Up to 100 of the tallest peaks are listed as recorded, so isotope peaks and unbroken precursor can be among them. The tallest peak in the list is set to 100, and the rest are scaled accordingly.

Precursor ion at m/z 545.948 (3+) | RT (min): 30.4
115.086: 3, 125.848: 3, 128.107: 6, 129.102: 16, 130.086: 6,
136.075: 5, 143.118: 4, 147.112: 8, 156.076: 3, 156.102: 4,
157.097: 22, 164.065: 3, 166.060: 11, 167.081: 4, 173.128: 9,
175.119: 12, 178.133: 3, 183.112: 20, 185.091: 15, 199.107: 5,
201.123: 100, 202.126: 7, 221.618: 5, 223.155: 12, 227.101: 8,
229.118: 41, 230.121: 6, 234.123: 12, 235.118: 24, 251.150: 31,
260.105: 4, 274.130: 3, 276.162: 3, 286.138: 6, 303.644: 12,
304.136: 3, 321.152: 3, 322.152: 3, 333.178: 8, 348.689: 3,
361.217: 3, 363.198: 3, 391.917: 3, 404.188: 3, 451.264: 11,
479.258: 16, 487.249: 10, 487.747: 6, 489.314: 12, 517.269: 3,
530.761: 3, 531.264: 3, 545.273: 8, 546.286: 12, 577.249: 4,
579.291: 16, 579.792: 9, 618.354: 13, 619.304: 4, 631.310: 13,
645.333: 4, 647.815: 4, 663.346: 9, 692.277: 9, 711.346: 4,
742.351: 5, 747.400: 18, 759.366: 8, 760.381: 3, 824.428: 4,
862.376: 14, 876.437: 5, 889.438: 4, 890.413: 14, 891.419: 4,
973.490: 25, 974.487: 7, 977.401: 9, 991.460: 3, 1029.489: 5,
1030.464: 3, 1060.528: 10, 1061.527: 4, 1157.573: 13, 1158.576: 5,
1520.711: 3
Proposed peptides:
1. DLLHPSPEEEK[+58.0055]RK (0.55)
Precursor neutral mass: 1634.822 Da
Annotation: 129.102 y1-18, 130.086 y1-17, 147.112 y1, 157.097 internal-PS-28, 167.081 internal-PS-18, 185.091 internal-PS, 199.107 internal-PE-28, 201.123 a2, 202.126 a2 iso1, 223.155 internal-LH-28, 227.101 internal-PE, 229.118 b2, 230.121 b2 iso1, 235.118 internal-HP, 251.150 internal-LH, 322.152 internal-HPS, 451.264 a4, 479.258 b4, 487.249 y7^2+, 487.747 y7^2+ iso1, 489.314 y3, 530.761 y8^2+, 531.264 y8^2+ iso1, 579.291 y9^2+, 579.792 y9^2+ iso1, 618.354 y4, 645.333 b6-18, 647.815 y10^2+, 663.346 b6, 747.400 y5, 876.437 y6, 889.438 b8, 973.490 y7, 974.487 y7 iso1, 1060.528 y8, 1061.527 y8 iso1, 1157.573 y9, 1158.576 y9 iso1

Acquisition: The study covers Caenorhabditis elegans and Homo sapiens. Protein digestion was performed with trypsin. The spectra come from Q Exactive HF, and fragmentation was by HCD.